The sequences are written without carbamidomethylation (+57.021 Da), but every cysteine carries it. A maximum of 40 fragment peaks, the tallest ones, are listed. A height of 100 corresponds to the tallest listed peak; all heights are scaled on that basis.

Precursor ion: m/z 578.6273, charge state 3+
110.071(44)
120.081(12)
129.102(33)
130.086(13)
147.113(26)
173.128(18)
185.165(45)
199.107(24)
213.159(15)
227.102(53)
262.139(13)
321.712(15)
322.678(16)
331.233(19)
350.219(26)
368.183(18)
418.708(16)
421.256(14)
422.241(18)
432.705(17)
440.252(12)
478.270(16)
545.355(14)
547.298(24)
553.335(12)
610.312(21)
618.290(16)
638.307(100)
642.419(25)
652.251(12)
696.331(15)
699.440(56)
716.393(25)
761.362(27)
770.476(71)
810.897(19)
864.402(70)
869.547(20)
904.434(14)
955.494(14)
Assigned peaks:
147.113: y1 +K
262.139: y2 +D
618.290: y5 +PCV
761.362: y13++
810.897: y14++ +V
213.159: b2 +IV
129.102: y1-H2O
130.086: y1-NH3
185.165: a2
120.081: immonium F
Matches:
1. IVEGRPMFVSPCVDK: 0.90
Formula: C76H124N20O22S2; Theoretical neutral mass: 1732.8640 Da; Error: -2.3 ppm; Bond coverage: 5 of 14; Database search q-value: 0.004; From protein: Spliceosome associated factor 3, U4/U6 recycling protein (Sart3, Q9JLI8); Protein positions: 769-783; Species: Mus musculus; Precursor neutral mass: 1732.860 Da
Likely interfering peptide: IVHAGCPEVAGPTLLAK (3+), giving y3 331.233, b3 350.219, b4 421.256, b6 638.307, y6 642.419, y7 699.440, y8 770.476, b8 864.402, y9 869.547

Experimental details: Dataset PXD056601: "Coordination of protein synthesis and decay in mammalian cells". The specimen is from Mus musculus. enzyme=trypsin. The instrument was Orbitrap Exploris 480, and the fragmentation method was HCD.